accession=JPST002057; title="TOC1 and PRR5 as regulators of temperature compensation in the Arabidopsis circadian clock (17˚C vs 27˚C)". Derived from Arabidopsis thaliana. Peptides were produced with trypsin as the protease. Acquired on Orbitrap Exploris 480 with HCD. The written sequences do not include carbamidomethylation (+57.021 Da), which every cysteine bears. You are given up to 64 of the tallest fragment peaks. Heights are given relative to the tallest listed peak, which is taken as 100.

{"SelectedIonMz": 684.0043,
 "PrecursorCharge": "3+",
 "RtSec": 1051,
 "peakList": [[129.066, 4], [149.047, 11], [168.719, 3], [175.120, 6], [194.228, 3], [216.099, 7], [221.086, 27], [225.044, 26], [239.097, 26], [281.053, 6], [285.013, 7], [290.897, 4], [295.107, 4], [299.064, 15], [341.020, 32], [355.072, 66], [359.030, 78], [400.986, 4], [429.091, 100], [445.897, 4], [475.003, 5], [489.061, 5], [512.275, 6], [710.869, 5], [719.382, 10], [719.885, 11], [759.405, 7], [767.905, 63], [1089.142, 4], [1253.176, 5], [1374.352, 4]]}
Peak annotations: y1 (175.120), b2 (216.099), y13-NH3^2+ (710.869), y13^2+ (719.382), y13^2+ isotope (719.885), y14-NH3^2+ (759.405), y14^2+ (767.905)
Peptide: TNGQDPPLVNGNGSHHLHR
Certainty: 0.60